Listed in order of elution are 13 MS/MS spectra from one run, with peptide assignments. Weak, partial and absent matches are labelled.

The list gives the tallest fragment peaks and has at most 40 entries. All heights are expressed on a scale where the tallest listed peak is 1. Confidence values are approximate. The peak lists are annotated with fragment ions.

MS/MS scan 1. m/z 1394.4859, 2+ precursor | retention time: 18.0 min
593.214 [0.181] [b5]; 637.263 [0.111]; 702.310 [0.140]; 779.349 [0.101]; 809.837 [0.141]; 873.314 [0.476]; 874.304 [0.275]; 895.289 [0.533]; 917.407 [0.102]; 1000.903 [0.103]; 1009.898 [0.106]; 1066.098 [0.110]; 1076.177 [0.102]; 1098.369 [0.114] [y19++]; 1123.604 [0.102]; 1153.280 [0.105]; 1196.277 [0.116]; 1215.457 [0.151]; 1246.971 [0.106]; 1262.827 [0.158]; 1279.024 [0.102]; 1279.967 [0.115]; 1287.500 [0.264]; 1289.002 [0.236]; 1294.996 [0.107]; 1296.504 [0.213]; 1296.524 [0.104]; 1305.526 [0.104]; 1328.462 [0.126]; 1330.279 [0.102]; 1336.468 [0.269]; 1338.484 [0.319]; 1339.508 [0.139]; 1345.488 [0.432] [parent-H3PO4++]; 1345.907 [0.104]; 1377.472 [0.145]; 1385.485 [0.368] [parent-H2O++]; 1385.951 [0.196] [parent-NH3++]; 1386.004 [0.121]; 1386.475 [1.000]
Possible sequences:
- EAYNDS[Phospho]SDEESSS[Phospho]HHGPGVQC[Carbamidomethyl]AHQ (10%)
- EAYNDSS[Phospho]DEESSS[Phospho]HHGPGVQC[Carbamidomethyl]AHQ (10%)
- EAYNDS[Phospho]S[Phospho]DEESSSHHGPGVQC[Carbamidomethyl]AHQ (10%)
- EAYNDSSDEES[Phospho]SS[Phospho]HHGPGVQC[Carbamidomethyl]AHQ (5%)
The peaks do not settle the modification site.
Measured neutral mass: 2786.957 Da

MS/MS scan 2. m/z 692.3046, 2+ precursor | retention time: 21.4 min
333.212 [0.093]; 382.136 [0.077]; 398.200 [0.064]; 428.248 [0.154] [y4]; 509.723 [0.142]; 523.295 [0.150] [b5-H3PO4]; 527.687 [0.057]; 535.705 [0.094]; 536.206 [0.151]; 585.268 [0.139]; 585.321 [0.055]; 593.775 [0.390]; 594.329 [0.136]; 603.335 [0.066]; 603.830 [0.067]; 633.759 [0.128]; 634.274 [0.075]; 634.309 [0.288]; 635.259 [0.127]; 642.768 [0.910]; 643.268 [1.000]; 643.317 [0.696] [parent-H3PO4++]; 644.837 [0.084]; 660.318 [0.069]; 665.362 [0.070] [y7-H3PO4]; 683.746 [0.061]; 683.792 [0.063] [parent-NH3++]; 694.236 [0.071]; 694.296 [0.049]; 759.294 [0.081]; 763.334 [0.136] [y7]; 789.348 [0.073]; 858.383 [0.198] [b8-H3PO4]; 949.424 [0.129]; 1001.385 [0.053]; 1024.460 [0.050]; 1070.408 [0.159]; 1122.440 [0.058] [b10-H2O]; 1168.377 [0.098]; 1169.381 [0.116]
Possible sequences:
- RLPSS[Phospho]PAS[Phospho]PSPK (50%)
- RLPS[Phospho]SPAS[Phospho]PSPK (10%)
The peaks do not settle the modification site.
Measured neutral mass: 1382.595 Da

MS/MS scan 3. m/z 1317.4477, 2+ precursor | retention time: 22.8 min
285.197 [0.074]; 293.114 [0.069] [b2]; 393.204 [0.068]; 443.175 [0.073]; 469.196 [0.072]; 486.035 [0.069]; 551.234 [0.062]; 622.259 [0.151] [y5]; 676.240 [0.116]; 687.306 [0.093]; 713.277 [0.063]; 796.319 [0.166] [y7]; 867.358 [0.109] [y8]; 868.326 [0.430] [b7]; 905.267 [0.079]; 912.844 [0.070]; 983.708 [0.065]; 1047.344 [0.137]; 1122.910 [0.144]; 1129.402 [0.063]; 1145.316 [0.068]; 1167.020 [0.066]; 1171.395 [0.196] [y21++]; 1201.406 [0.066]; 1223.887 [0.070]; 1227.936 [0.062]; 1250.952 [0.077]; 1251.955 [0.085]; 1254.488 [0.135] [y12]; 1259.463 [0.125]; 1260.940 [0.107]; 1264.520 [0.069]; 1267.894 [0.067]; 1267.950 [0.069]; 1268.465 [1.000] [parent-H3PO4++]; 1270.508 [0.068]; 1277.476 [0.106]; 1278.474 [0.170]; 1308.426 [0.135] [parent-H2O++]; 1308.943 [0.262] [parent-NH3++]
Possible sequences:
- YESYGMHS[Phospho]DDDANSDASSAC[Carbamidomethyl]SER (80%)
Measured neutral mass: 2632.881 Da

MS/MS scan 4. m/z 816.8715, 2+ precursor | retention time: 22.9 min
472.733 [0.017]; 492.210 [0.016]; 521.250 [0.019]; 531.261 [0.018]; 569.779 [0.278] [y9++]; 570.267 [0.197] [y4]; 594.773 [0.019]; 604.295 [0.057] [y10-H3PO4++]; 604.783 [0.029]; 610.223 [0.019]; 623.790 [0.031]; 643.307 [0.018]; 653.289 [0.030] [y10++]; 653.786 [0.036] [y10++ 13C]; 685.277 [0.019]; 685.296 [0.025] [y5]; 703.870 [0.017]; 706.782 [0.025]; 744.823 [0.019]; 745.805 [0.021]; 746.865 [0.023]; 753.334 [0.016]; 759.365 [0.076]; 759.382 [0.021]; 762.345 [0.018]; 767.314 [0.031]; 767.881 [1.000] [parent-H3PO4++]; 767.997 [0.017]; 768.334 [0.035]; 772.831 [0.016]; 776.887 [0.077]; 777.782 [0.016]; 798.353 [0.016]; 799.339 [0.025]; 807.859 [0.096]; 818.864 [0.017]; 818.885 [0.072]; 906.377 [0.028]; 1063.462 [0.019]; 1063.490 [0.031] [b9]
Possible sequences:
- VLDS[Phospho]PSRLDEEHR (85%)
Modified residues: phosphorylation on S4
Calculated monoisotopic mass: 1631.7305 Da
Precursor error: -1.2 ppm
Measured neutral mass: 1631.728 Da
Order taken from the database: V1-D3, P5-L8, E10-R13

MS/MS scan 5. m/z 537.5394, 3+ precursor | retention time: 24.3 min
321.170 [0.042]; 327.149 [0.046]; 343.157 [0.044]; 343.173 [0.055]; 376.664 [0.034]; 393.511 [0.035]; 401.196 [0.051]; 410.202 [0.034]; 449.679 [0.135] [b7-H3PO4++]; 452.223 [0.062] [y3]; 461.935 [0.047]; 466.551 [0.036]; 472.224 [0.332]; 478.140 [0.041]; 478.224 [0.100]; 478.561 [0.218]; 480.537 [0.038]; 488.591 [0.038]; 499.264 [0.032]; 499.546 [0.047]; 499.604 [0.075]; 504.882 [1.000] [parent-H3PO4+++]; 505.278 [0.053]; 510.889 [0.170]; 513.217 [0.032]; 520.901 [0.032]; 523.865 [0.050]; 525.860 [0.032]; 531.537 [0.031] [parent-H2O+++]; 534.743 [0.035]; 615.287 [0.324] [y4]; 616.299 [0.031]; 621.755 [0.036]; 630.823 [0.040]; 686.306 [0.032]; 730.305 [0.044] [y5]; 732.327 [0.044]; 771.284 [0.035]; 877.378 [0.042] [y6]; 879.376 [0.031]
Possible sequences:
- S[Phospho]RSRS[Phospho]FDYNYR (35%)
- S[Phospho]RS[Phospho]RSFDYNYR (35%)
- SRS[Phospho]RS[Phospho]FDYNYR (15%)
The peaks do not settle the modification site.
Measured neutral mass: 1609.596 Da

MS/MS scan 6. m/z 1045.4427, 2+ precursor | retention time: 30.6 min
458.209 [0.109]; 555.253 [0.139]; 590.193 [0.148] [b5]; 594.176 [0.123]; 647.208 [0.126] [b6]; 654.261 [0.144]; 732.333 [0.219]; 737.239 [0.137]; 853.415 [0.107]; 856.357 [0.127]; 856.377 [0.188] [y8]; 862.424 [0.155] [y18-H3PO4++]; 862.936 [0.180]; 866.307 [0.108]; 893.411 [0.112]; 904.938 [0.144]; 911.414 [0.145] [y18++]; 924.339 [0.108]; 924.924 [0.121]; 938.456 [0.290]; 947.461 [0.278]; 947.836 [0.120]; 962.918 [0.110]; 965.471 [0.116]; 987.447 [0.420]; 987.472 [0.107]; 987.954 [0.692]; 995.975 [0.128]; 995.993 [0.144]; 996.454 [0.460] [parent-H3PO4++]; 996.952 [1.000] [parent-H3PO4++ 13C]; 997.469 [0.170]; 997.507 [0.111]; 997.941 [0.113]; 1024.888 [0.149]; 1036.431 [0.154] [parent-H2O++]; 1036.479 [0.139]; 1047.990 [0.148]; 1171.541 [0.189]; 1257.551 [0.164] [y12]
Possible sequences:
- S[Phospho]TPSHGSVSSLNSTGSLS[Phospho]PK (25%)
- ST[Phospho]PSHGSVSSLNSTGSLS[Phospho]PK (15%)
- S[Phospho]TPSHGSVSSLNSTGS[Phospho]LSPK (15%)
- ST[Phospho]PSHGSVSSLNSTGS[Phospho]LSPK (10%)
The peaks do not settle the modification site.
Measured neutral mass: 2088.871 Da

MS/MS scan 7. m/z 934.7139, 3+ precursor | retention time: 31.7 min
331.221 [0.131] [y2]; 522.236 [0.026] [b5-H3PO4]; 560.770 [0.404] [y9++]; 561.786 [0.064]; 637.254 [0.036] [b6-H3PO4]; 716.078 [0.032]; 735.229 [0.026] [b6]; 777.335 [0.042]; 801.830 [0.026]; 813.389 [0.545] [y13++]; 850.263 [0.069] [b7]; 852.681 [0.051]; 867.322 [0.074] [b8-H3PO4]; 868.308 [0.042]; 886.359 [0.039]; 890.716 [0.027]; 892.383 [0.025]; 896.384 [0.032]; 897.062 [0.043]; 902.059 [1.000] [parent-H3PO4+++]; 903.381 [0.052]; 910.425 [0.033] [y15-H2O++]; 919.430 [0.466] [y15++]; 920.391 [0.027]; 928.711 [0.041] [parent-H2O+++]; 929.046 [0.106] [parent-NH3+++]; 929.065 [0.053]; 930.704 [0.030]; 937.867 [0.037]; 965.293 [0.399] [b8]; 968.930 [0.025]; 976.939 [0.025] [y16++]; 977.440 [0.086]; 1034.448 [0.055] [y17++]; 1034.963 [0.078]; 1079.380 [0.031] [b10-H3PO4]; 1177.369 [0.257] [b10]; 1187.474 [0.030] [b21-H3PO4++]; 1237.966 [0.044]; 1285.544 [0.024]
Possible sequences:
- FTGS[Phospho]FDDDPDPHRDPYGEEVDRR (60%)
- FT[Phospho]GSFDDDPDPHRDPYGEEVDRR (30%)
The peaks do not settle the modification site.
Measured neutral mass: 2801.120 Da

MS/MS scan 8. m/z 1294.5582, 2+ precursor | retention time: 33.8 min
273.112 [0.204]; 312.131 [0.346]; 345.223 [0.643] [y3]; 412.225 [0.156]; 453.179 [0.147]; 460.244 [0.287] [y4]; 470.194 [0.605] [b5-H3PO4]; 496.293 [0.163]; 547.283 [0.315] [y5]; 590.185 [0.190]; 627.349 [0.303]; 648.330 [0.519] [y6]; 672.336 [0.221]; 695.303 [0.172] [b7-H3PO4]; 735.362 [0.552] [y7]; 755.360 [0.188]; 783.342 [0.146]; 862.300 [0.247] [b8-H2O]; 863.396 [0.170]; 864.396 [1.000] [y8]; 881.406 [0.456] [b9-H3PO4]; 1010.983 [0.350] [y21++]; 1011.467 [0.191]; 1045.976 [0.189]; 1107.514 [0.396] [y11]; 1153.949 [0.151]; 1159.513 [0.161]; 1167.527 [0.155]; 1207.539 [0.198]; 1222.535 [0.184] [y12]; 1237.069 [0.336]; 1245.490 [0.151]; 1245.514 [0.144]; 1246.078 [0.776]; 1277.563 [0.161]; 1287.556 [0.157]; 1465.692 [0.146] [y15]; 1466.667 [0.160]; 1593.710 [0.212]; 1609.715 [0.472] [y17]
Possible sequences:
- SANQS[Phospho]PQSVGSSGVDSGVESTSDGLR (70%)
- S[Phospho]ANQSPQSVGSSGVDSGVESTSDGLR (20%)
The peaks do not settle the modification site.
Measured neutral mass: 2587.102 Da

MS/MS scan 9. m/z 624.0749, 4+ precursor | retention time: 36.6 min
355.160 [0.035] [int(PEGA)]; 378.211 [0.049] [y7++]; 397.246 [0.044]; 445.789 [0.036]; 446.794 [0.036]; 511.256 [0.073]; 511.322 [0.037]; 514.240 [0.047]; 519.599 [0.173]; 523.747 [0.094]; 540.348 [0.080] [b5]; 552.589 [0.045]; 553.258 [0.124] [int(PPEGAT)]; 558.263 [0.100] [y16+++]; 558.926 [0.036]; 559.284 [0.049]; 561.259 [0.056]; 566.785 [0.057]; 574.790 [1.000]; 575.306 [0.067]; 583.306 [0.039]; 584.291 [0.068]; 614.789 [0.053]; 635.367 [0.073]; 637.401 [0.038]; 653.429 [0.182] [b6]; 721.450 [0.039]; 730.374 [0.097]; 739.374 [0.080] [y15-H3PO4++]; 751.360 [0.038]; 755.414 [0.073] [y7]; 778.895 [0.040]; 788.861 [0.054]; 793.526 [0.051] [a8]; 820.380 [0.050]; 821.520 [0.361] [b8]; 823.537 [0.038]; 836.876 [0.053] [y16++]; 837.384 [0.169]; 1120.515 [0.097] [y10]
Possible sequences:
- KKPSVLPAPPEGATPTS[Phospho]PVGHFAK (80%)
- KKPSVLPAPPEGATPT[Phospho]SPVGHFAK (5%)
- KKPSVLPAPPEGAT[Phospho]PTSPVGHFAK (5%)
The peaks do not settle the modification site.
Measured neutral mass: 2492.270 Da

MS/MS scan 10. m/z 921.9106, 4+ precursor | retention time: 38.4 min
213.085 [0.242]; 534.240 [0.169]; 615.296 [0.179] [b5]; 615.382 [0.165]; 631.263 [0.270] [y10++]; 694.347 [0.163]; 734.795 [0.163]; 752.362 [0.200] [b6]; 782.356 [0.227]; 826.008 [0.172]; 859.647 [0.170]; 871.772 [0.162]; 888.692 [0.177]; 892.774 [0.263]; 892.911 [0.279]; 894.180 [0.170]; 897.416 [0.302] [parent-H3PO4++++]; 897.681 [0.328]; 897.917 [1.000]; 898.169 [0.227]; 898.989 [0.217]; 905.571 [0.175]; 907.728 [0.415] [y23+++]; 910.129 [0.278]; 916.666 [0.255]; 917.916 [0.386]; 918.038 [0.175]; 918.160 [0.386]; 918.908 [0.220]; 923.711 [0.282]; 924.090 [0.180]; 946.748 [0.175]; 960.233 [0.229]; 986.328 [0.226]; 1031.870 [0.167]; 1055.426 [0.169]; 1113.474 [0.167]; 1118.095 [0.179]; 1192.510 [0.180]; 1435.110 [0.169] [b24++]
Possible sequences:
- EKEDLHPDPEIQSVKDETFGEY[Phospho]SDSDEKPLK (40%)
- EKEDLHPDPEIQSVKDETFGEYSDS[Phospho]DEKPLK (10%)
- EKEDLHPDPEIQSVKDETFGEYS[Phospho]DSDEKPLK (5%)
The peaks do not settle the modification site.
Measured neutral mass: 3683.613 Da

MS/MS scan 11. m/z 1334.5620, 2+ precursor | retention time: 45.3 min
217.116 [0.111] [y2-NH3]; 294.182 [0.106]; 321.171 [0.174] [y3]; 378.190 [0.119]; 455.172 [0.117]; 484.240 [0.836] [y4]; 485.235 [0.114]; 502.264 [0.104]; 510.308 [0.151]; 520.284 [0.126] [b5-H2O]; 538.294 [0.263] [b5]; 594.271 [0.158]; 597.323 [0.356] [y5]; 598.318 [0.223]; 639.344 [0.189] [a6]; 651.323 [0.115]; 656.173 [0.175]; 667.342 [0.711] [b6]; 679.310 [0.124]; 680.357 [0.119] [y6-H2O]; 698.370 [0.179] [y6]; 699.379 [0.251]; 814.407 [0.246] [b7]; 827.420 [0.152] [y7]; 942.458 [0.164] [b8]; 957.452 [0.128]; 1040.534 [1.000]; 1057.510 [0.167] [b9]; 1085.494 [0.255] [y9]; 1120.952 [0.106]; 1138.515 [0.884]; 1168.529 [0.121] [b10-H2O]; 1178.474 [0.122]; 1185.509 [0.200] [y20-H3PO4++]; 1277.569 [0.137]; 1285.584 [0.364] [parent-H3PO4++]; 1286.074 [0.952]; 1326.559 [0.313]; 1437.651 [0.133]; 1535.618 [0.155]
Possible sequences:
- SLLSHEFQDETDT[Phospho]EEETLYSSK (80%)
- SLLSHEFQDET[Phospho]DTEEETLYSSK (15%)
The peaks do not settle the modification site.
Measured neutral mass: 2667.109 Da

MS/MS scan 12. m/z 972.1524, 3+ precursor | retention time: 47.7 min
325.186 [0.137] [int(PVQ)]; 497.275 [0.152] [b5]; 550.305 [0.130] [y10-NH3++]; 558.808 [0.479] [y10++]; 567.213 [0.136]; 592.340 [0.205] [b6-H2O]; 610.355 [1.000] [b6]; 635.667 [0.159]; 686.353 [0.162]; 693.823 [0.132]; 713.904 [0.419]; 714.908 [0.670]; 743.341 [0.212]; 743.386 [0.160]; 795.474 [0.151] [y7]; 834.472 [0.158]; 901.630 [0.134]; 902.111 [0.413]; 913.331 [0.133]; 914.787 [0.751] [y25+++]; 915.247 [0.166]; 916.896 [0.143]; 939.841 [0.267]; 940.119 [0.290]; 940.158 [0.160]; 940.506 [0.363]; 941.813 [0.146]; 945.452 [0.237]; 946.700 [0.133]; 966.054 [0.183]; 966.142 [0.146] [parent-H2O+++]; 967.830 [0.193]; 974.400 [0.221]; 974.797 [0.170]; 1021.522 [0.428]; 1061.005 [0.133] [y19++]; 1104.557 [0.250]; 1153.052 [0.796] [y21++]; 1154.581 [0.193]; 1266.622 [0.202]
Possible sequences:
- ATPVQLPSPPC[Carbamidomethyl]TSS[Phospho]PVVPSHPPVQQVK (40%)
- ATPVQLPSPPC[Carbamidomethyl]TS[Phospho]SPVVPSHPPVQQVK (10%)
The peaks do not settle the modification site.
Measured neutral mass: 2913.435 Da

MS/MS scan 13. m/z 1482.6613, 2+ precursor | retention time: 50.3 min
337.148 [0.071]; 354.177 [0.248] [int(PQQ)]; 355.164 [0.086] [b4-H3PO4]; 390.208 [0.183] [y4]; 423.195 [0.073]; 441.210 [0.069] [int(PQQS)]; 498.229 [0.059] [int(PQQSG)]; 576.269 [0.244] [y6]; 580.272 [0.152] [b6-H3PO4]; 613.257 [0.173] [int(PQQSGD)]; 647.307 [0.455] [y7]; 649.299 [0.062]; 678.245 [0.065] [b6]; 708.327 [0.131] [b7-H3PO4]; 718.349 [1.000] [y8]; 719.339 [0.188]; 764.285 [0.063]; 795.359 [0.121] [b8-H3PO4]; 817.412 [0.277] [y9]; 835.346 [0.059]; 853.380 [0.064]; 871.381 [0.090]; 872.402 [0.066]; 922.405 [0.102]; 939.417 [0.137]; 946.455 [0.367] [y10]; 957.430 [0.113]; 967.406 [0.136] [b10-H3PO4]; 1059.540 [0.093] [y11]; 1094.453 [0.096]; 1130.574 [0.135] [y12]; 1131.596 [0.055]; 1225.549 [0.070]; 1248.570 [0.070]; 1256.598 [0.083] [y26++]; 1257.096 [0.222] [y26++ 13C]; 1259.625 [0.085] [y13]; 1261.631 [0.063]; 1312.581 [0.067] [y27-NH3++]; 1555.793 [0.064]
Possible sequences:
- VS[Phospho]GEPQQSGDGSLSPQAEAIEVAAGESAGR (98%)
Modified residues: phosphorylation on S2
Calculated monoisotopic mass: 2963.3146 Da
Precursor error: -2.2 ppm
Measured neutral mass: 2963.308 Da
Order taken from the database: V1-E4, P5-Q6, Q7-A17, G25-E26, S27-R30

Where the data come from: Organism: Homo sapiens. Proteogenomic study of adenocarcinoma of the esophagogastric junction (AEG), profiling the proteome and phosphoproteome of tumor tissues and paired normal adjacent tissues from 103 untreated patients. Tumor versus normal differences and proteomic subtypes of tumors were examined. The digestion used trypsin. For these measurements the instrument was autoflex.